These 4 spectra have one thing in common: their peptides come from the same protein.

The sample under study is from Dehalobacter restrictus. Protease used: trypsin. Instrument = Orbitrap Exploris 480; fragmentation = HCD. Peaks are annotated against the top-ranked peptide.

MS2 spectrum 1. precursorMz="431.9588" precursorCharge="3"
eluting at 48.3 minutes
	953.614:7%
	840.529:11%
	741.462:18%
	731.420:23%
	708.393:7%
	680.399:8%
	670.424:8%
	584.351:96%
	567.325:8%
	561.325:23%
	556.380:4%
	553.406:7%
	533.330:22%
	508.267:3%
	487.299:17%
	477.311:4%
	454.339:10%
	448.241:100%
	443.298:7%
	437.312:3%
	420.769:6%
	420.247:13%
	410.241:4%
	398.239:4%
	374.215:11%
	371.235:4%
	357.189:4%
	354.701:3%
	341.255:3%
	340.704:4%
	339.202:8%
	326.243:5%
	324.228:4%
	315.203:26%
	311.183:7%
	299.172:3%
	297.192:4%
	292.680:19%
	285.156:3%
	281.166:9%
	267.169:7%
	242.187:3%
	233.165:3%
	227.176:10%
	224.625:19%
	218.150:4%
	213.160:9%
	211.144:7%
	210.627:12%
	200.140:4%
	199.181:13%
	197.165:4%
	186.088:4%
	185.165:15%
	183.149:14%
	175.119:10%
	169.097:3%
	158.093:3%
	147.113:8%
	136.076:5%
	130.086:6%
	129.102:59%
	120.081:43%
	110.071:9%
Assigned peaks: 147.11 y1 +K, 218.15 y2 +A, 315.20 y3 +P, 443.30 y4 +K, 556.38 y5 +L, 670.42 y6 +N, 741.46 y7 +A, 371.24 y7^2, 840.53 y8 +V, 420.77 y8^2, 953.61 y9 +L, 477.31 y9^2, 341.26 b3 +KVI, 454.34 b4 +L, 553.41 b5 +V, 129.10 y1-18, 130.09 y1-17, 200.14 y2-18, 297.19 y3-18, 211.14 b2-17, 324.23 b3-17, 437.31 b4-17
Peptide candidates:
#1 KVILVANLKPAK, probability 0.99
Apparently also in the isolation window: RPGHIFPLQAR (3+, m/z 431.25): 175.12 y1, 311.18 b3, 374.22 y3, 448.24 b4, 487.30 y4, 561.33 b5, 584.35 y5, 708.39 b6, 731.42 y6

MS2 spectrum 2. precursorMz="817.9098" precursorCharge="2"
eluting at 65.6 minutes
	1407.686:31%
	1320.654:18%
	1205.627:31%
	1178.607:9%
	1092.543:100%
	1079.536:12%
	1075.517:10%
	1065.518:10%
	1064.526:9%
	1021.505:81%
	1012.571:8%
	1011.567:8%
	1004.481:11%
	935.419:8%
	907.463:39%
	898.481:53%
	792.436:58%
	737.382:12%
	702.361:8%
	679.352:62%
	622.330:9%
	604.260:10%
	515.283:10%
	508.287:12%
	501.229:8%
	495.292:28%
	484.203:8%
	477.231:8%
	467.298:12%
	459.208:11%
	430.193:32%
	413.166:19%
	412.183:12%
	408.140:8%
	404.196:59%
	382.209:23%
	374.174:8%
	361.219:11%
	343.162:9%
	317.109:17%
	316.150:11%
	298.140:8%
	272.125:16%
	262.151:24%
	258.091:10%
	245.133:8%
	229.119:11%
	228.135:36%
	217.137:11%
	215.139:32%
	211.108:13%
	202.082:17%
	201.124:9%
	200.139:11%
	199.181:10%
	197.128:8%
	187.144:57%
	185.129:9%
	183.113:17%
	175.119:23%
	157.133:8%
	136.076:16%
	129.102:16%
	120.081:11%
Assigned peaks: 175.12 y1 +R, 262.15 y2 +S, 361.22 y3 +V, 508.29 y4 +F, 622.33 y5 +N, 679.35 y6 +G, 792.44 y7 +L, 907.46 y8 +D, 1021.51 y9 +N, 1092.54 y10 +A, 1205.63 y11 +L, 1320.65 y12 +D, 1407.69 y13 +S, 228.14 b2 +LN, 430.19 b4 +SD, 1004.48 y9-17, 1075.52 y10-17, 211.11 b2-17, 298.14 b3-17, 412.18 b4-18, 413.17 b4-17, 200.14 a2, 157.13 internal LA-28, 185.13 internal LA, 201.12 internal DL-28, 202.08 internal NS, 229.12 internal DL, 316.15 internal SDL, 317.11 internal NSD, 343.16 internal NDL, 120.08 imm F
Peptide candidates:
#1 LNSDLANDLGNFVSR, probability 0.99
Apparently also in the isolation window: GVDLAVNEVFISDGAK (2+, m/z 817.43): 272.13 b3, 477.23 y5, 737.38 y7, 1079.54 y10, 1178.61 y11

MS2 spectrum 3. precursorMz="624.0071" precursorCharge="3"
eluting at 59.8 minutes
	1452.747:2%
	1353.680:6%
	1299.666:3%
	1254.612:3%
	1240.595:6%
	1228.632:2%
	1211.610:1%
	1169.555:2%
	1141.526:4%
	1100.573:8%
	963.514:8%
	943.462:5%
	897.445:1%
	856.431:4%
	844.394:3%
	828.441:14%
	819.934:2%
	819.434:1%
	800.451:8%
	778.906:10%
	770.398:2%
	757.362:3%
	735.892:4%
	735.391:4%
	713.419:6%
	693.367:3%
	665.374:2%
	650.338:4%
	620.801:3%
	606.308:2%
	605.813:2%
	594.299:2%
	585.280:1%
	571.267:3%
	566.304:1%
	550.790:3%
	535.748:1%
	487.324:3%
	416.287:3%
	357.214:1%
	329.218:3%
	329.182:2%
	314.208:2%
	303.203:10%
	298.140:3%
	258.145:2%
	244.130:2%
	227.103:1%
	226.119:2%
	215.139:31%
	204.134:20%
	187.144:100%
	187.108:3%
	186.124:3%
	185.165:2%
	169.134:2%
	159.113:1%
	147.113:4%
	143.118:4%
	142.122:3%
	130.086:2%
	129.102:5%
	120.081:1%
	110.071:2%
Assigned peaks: 147.11 y1 +K, 204.13 y2 +G, 303.20 y3 +V, 416.29 y4 +L, 487.32 y5 +A, 713.42 y7 +PE, 357.21 y7^2, 800.45 y8 +S, 963.51 y9 +Y, 1100.57 y10 +H, 550.79 y10^2, 1228.63 y11 +Q, 1299.67 y12 +A, 650.34 y12^2, 735.39 y14^2 +GI, 778.91 y15^2 +S, 828.44 y16^2 +V, 215.14 b2 +TI, 314.21 b3 +V, 129.10 y1-18, 130.09 y1-17, 186.12 y2-18, 187.11 y2-17, 1211.61 y11-17, 605.81 y11-18^2, 606.31 y11-17^2, 1452.75 y14-17, 770.40 y15-17^2, 819.43 y16-18^2, 819.93 y16-17^2, 187.14 a2, 226.12 internal VSG-18, 227.10 internal PE, 244.13 internal VSG, 258.15 internal SGI, 298.14 internal PEA, 329.18 internal SGIA, 110.07 imm H, 735.89 y14^2+i
Peptide candidates:
#1 TIVSGIAQHYSPEALVGK, probability 0.99

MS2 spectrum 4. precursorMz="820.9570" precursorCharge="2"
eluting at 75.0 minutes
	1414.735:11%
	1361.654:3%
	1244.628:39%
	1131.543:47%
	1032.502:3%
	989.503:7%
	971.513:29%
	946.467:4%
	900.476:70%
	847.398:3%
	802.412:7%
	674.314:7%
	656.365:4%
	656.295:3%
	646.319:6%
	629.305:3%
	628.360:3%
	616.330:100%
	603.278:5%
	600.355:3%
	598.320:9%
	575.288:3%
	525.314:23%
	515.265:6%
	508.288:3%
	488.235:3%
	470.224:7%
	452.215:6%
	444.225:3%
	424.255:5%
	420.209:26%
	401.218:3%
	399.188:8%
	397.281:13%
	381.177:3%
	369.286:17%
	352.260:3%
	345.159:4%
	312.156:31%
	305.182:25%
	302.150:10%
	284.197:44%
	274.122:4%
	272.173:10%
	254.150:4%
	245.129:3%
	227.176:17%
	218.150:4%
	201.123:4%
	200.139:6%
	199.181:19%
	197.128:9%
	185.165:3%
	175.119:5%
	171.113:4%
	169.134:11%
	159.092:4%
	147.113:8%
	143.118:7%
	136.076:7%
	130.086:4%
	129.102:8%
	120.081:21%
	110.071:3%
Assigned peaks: 175.12 y1 +R, 272.17 y2 +P, 525.31 y5 +PGV, 900.48 y8 +PFM, 971.51 y9 +A, 1131.54 y10 +C[Carbamidomethyl], 1244.63 y11 +L, 1414.74 y13 +GI, 227.18 b2 +IL, 284.20 b3 +G, 397.28 b4 +I, 508.29 y5-17, 199.18 a2, 369.29 a4, 143.12 internal LG-28, 169.13 internal VP-28, 171.11 internal LG, 197.13 internal VP, 245.13 internal PF, 254.15 internal PGV, 274.12 internal LC[Carbamidomethyl], 345.16 internal LC[Carbamidomethyl]A, 444.23 internal GILC[Carbamidomethyl], 120.08 imm F
Peptide candidates:
#1 ILGILC[Carbamidomethyl]APFMPGVPR, probability 0.99

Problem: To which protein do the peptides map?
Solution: Methionine--tRNA ligase (metG, A0A857DEP2).

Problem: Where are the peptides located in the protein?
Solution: LNSDLANDLGNFVSR (343-357), ILGILCAPFMPGVPR (452-466), TIVSGIAQHYSPEALVGK (601-618), KVILVANLKPAK (619-630).

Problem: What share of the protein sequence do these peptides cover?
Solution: 60 of 665 residues (9%).